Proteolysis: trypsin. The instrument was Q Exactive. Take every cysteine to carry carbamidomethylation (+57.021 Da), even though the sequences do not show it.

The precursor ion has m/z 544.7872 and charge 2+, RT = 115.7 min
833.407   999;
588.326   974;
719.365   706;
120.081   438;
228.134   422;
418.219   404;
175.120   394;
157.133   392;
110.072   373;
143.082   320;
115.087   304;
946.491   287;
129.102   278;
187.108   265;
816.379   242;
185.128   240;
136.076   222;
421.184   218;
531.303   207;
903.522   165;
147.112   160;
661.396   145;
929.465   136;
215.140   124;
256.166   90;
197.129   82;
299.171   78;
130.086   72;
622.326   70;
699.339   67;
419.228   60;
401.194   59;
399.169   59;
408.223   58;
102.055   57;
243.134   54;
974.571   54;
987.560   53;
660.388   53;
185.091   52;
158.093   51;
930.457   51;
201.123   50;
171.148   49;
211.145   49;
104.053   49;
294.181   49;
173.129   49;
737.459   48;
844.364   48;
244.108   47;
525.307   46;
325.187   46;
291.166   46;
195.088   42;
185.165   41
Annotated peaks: 175.120 is y1; 418.219 is y3; 531.303 is y4; 588.326 is y5; 719.365 is y6; 833.407 is y7; 946.491 is y8; 143.082 is b2; 256.166 is b3; 158.093 is y1-NH3; 401.194 is y3-NH3; 816.379 is y7-NH3; 929.465 is y8-NH3; 115.087 is a2; 157.133 is internal-AL-CO; 185.128 is internal-AL; 228.134 is internal-LN; 244.108 is internal-GW; 299.171 is internal-ALN; 104.053 is immonium M
Matches:
* AALNMGIGWR [near certain, 99%]
Calculated mass: 1087.5597 Da
Precursor error: +0.1 ppm
Cleavages seen: 7 of 9
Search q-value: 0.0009
Observed mass: 1087.560 Da
Residues the ladder does not order: G8-W9